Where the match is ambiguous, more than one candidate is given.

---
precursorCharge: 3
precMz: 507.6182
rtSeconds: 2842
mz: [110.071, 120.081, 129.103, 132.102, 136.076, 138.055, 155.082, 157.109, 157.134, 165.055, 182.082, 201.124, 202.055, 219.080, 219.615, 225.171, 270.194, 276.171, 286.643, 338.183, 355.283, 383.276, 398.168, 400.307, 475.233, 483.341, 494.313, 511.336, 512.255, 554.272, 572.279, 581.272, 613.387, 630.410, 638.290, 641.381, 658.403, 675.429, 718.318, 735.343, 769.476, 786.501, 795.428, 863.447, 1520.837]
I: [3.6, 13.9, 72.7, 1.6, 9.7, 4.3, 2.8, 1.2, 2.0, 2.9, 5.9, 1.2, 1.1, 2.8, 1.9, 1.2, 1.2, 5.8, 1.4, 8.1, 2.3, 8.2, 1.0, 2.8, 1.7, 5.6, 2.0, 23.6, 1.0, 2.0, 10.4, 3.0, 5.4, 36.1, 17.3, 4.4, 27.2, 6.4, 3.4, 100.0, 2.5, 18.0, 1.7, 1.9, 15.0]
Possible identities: {"RIIQFKPGQDRY": "99%"}
Mods: none | Molecular formula: C69H109N21O18 | Calculated monoisotopic mass: 1519.8259 Da | Protein: Glucosamine-6-phosphate deaminase 2 (GNPDA2, Q8TDQ7) | Location: 23-34
Explained peaks: 120.081 = F immonium, 136.076 = Y immonium, 155.082 = int. PG, 182.082 = y1, 270.194 = b2, 276.171 = int. FK, 338.183 = y2, 355.283 = a3, 383.276 = b3, 398.168 = int. PGQD, 483.341 = a4, 494.313 = b4-NH3, 511.336 = b4, 554.272 = int. PGQDR, 581.272 = y4, 630.410 = a5, 638.290 = y5, 641.381 = b5-NH3, 658.403 = b5, 718.318 = y6-NH3, 735.343 = y6, 769.476 = b6-NH3, 786.501 = b6, 863.447 = y7, 1520.837 = precursor

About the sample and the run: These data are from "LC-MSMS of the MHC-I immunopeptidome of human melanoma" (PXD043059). Derived from Homo sapiens. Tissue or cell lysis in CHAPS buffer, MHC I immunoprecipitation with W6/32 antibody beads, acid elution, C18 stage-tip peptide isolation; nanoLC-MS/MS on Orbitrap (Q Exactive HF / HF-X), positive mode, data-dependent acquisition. Sample conditions: extract: MHC class I immunoprecipitated peptides. The peptides went into the measurement without being digested by a protease.